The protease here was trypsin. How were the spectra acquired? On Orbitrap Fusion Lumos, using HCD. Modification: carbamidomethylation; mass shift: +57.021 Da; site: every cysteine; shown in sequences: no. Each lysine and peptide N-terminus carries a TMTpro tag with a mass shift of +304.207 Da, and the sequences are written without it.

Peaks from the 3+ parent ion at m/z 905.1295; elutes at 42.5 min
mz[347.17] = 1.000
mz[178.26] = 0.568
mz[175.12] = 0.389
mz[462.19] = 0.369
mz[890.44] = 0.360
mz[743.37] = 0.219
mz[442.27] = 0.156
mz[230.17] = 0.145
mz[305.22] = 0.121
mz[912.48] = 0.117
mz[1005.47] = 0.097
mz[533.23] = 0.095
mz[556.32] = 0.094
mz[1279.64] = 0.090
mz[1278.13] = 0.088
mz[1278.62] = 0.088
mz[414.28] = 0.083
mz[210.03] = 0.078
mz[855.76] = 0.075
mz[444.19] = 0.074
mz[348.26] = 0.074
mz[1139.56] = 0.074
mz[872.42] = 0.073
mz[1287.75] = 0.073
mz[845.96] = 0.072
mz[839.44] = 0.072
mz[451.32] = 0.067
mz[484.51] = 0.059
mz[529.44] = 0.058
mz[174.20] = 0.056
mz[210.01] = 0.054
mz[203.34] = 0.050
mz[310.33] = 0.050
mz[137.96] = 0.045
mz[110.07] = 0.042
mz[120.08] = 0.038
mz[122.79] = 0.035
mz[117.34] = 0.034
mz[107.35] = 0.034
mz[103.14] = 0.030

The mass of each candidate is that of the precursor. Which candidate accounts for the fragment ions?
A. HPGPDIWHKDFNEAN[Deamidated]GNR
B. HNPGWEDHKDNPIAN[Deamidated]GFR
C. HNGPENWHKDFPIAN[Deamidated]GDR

Answer: C

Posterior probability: 98%
Peak annotations:
  347.17 y3
  175.12 y1
  462.19 y4
  890.44 y8
  743.37 y7
  442.27 b1
  305.22 cleaved tag
  912.48 b10 2+
  1005.47 y9
  533.23 y5
  556.32 b2
  414.28 a1
  444.19 y4-H2O
  1139.56 b7
  845.96 b9-H2O 2+
  839.44 b5
  110.07 immonium H
  120.08 immonium F